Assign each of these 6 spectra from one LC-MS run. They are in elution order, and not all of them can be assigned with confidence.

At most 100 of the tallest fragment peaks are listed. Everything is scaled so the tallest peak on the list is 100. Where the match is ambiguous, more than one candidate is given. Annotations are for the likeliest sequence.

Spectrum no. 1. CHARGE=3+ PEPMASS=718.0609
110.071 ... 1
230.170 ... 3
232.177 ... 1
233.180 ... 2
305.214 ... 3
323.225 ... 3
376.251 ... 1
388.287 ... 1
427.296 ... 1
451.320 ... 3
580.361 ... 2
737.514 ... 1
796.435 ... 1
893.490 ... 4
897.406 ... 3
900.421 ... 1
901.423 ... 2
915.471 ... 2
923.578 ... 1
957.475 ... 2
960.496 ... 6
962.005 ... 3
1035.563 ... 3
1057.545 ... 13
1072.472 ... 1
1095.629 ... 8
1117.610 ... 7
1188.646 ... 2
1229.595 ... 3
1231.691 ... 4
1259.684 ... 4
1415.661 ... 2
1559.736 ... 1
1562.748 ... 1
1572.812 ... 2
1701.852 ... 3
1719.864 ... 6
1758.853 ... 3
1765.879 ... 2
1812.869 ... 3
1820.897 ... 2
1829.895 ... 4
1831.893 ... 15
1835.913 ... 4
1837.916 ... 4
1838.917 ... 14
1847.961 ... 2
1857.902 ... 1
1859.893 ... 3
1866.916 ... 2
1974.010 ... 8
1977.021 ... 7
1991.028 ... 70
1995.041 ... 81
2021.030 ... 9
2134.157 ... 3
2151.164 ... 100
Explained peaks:
| m/z | ion |
|---|---|
| 451.320 | y_1 +K[TMTpro] |
| 580.361 | y_2 +E |
| 796.435 | y_4 +SE |
| 893.490 | y_5 +P |
| 1035.563 | y_7 +AA |
| 1229.595 | y_9 +GD[Cation:Na] |
| 1415.661 | y_11 +GE |
| 737.514 | b_1 +[TMTpro]-K[TMTpro] |
| 923.578 | b_3 +GE |
| 1117.610 | b_5 +GD[Cation:Na] |
| 1188.646 | b_6 +A |
| 1259.684 | b_7 +A |
| 1572.812 | b_10 +PSE |
| 1701.852 | b_11 +E |
| 1231.691 | a_7 |
| 305.214 | tag ion |
Suggested sequence: [TMTpro]-K[TMTpro]GEGDAAPSEEK[TMTpro] plus a sodium ion in place of a proton (+21.982 Da), site not determined
ID confidence: possible, 40%
Close rivals: another sequence or form - possible, 60%

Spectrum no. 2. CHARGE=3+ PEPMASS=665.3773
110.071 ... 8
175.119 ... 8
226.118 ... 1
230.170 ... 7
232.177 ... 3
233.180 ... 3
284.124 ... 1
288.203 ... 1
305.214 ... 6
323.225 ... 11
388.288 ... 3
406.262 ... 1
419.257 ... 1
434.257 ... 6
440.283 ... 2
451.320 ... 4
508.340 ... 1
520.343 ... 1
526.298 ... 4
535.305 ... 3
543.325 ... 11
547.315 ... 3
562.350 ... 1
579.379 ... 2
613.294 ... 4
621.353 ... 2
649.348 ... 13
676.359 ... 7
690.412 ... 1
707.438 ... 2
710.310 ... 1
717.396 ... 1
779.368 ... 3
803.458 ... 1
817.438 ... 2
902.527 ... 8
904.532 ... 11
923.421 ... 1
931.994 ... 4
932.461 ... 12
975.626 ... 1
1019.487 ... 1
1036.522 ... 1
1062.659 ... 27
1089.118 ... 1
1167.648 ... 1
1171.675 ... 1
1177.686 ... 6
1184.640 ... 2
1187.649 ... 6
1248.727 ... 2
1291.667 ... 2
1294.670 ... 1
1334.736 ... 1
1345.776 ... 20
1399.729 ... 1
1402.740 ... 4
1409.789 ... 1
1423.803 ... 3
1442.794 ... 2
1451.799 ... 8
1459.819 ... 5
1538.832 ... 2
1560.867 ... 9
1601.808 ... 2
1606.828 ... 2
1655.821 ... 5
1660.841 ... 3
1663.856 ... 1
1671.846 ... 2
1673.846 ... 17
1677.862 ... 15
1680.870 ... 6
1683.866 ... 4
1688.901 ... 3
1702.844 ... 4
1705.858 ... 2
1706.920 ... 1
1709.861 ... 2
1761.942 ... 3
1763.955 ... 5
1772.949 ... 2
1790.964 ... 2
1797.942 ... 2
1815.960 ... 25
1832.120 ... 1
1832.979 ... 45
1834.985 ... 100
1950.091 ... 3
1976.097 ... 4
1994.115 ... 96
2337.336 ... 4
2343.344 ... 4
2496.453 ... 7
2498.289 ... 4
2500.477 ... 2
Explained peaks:
| m/z | ion |
|---|---|
| 175.119 | y_1 +R |
| 288.203 | y_2 +I |
| 543.325 | y_5 +PGT |
| 975.626 | y_6 +K[TMTpro] |
| 1062.659 | y_7 +S |
| 1177.686 | y_8 +D |
| 1248.727 | y_9 +A |
| 1345.776 | y_10 +P |
| 1459.819 | y_11 +N |
| 1560.867 | y_12 +T |
| 434.257 | b_1 +[TMTpro]-E |
| 535.305 | b_2 +T |
| 649.348 | b_3 +N |
| 817.438 | b_5 +PA |
| 932.461 | b_6 +D |
| 1451.799 | b_8 +SK[TMTpro] |
| 1706.920 | b_11 +PGT |
| 526.298 | y_5-NH3 |
| 1442.794 | y_11-NH3 |
| 717.396 | b_8-H2O 2+ |
| 1688.901 | b_11-H2O |
| 406.262 | a_1 |
| 621.353 | a_3 |
| 1423.803 | a_8 |
| 1994.115 | prec |
| 284.124 | internal PAD |
| 803.458 | internal PADSK[TMTpro] |
| 305.214 | tag ion |
Suggested sequence: [TMTpro]-ETNPADSK[TMTpro]PGTIR
ID confidence: confident, 99%
Chemical formula: C73[13C]14H146N20[15N]4O28 | Monoisotopic mass: 1993.1089 Da | Bond coverage: 10 of 12

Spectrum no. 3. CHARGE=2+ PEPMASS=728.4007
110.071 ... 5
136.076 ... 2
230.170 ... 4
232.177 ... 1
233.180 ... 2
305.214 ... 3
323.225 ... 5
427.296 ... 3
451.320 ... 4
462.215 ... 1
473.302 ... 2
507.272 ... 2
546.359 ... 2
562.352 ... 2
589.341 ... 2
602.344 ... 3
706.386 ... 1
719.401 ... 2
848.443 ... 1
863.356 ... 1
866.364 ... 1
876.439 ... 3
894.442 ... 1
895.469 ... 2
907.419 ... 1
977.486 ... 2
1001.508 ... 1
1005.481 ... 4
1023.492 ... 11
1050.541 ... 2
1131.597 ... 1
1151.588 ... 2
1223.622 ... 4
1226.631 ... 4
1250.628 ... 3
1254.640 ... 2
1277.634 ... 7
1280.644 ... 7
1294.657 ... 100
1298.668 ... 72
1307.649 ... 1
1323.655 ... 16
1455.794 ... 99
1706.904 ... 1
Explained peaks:
| m/z | ion |
|---|---|
| 451.320 | y_1 +K[TMTpro] |
| 894.442 | y_4 +YE[Cation:Na]E |
| 1050.541 | y_6 +GV |
| 562.352 | b_3 +[TMTpro]-TGV |
| 876.439 | b_5 +YE[Cation:Na] |
| 1005.481 | b_6 +E |
| 848.443 | a_5 |
| 977.486 | a_6 |
| 719.401 | prec-H2O 2+ |
| 1455.794 | prec |
| 136.076 | immonium Y |
| 305.214 | tag ion |
Suggested sequence: [TMTpro]-TGVYEEK[TMTpro] and a sodium ion in place of a proton (+21.982 Da), position not fixed by the fragments
ID confidence: possible, 40%
Close rivals: another sequence or form - possible, 60%

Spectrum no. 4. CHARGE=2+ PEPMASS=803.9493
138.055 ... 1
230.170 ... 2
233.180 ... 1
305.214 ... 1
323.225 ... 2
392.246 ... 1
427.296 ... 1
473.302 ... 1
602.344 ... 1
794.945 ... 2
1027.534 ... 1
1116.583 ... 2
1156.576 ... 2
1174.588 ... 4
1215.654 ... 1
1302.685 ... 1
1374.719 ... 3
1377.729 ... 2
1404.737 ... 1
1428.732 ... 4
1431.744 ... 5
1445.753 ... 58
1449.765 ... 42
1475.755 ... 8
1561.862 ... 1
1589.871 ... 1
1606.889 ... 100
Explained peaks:
| m/z | ion |
|---|---|
| 1116.583 | y_7 |
| 1215.654 | y_8 +V |
| 392.246 | b_1 +[TMTpro]-S |
| 1027.534 | b_7 |
| 1156.576 | b_8 +E |
| 473.302 | b_2-H2O |
| 794.945 | prec-H2O 2+ |
| 1606.889 | prec |
| 305.214 | tag ion |
Suggested sequence: [TMTpro]-SVAVNTEEK[TMTpro] plus a sodium ion in place of a proton (+21.982 Da), site not determined
ID confidence: possible, 40%
Close rivals: another sequence or form - possible, 60%

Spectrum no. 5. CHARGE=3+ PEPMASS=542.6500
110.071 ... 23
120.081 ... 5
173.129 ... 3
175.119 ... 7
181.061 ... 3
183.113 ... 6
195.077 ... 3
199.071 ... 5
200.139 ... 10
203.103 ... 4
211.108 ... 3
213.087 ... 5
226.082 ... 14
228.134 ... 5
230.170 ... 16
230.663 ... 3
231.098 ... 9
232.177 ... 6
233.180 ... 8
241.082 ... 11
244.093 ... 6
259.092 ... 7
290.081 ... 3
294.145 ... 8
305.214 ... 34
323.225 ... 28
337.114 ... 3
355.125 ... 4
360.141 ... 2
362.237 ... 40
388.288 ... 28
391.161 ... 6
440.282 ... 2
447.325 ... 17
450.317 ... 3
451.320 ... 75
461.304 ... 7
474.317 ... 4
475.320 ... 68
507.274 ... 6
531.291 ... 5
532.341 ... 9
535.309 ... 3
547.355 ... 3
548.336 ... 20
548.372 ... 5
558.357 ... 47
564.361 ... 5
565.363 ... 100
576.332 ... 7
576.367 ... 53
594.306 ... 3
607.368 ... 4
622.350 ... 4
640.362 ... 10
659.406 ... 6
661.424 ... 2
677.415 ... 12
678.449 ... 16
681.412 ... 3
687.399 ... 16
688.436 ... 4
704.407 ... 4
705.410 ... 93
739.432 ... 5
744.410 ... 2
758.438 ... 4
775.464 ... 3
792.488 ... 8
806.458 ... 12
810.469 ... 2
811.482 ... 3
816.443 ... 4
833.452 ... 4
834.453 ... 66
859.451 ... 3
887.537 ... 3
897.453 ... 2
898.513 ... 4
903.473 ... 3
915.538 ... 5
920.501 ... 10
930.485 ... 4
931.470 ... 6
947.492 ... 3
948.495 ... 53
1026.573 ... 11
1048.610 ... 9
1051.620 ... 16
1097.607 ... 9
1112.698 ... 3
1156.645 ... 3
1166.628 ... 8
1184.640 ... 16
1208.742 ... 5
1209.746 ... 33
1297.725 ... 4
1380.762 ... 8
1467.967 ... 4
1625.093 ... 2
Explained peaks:
| m/z | ion |
|---|---|
| 451.320 | y_1 +K[TMTpro] |
| 565.363 | y_2 +N |
| 678.449 | y_3 +L |
| 792.488 | y_4 +N |
| 362.237 | b_1 +[TMTpro]-G |
| 475.320 | b_2 +I |
| 576.367 | b_3 +T |
| 705.410 | b_4 +E |
| 834.453 | b_5 +E |
| 948.495 | b_6 +N |
| 547.355 | y_2-H2O |
| 548.336 | y_2-NH3 |
| 661.424 | y_3-NH3 |
| 775.464 | y_4-NH3 |
| 558.357 | b_3-H2O |
| 687.399 | b_4-H2O |
| 816.443 | b_5-H2O |
| 930.485 | b_6-H2O |
| 931.470 | b_6-NH3 |
| 447.325 | a_2 |
| 548.372 | a_3 |
| 677.415 | a_4 |
| 806.458 | a_5 |
| 920.501 | a_6 |
| 200.139 | internal NL-CO |
| 203.103 | internal TE-CO |
| 213.087 | internal TE-H2O |
| 226.082 | internal EN-H2O |
| 228.134 | internal NL |
| 231.098 | internal TE |
| 241.082 | internal EE-H2O |
| 244.093 | internal EN |
| 259.092 | internal EE |
| 360.141 | internal TEE |
| 305.214 | tag ion |
Suggested sequence: [TMTpro]-GITEENLNK[TMTpro]
ID confidence: confident, 99%
Chemical formula: C58[13C]14H122N14[15N]4O23 | Monoisotopic mass: 1624.9281 Da | Bond coverage: 8 of 8

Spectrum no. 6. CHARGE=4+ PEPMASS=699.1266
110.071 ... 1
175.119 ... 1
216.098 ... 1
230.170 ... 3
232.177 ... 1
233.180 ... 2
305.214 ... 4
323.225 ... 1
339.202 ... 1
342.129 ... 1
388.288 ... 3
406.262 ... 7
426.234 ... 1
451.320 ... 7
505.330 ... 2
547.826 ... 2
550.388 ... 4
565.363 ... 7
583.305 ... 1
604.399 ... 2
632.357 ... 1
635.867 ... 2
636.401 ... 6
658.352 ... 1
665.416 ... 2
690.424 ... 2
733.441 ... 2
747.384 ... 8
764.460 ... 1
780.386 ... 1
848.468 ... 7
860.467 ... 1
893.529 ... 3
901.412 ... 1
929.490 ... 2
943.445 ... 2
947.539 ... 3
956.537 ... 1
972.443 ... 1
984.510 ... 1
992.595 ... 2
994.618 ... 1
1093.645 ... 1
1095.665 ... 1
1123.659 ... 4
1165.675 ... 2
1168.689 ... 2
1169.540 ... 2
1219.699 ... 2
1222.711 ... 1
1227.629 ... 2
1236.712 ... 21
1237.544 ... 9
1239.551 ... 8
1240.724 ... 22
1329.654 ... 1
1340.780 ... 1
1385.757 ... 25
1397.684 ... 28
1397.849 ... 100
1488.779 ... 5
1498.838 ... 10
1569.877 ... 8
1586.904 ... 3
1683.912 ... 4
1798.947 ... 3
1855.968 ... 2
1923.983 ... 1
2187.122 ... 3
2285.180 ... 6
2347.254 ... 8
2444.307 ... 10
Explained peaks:
| m/z | ion |
|---|---|
| 451.320 | y_1 +K[TMTpro] |
| 565.363 | y_2 +N |
| 636.401 | y_3 +A |
| 764.460 | y_4 +Q |
| 994.618 | b_3 +[TMTpro]-K[TMTpro]QE |
| 1123.659 | b_4 +E |
| 635.867 | b_5 2+ +F |
| 1385.757 | b_6 +D |
| 1498.838 | b_7 +I |
| 1569.877 | b_8 +A |
| 1683.912 | b_9 +N |
| 1798.947 | b_10 +N[Deamidated] |
| 1855.968 | b_11 +G |
| 1095.665 | a_4 |
| 305.214 | tag ion |
Suggested sequence: [TMTpro]-K[TMTpro]QEEFDIANN[Deamidated]GSSQANK[TMTpro]
ID confidence: probable, 90%
Close rivals: [TMTpro]-K[TMTpro]QEEFDIAN[Deamidated]NGSSQANK[TMTpro] - unlikely, 5%
The doubt is over which residue is modified.
Chemical formula: C101[13C]21H196N26[15N]6O41 | Monoisotopic mass: 2792.4762 Da | Bond coverage: 13 of 16

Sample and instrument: Species sampled: Rattus norvegicus. Young adult (8 weeks) and aged (70 weeks) rats received ethanol or water by gavage every other day ten times, then were tested for spatial memory and behavioral flexibility. Hippocampal proteomes and phosphoproteomes were compared between ethanol- and water-treated rats within each age group using TMTpro multiplexing, with one plex per age group fractionated into many runs. The sample: material: hippocampus; time: aged (70 weeks old at start); tmt mix: ethanol gavage and water gavage rats; fraction: 22. Digested with trypsin. MS/MS acquired on Q Exactive HF.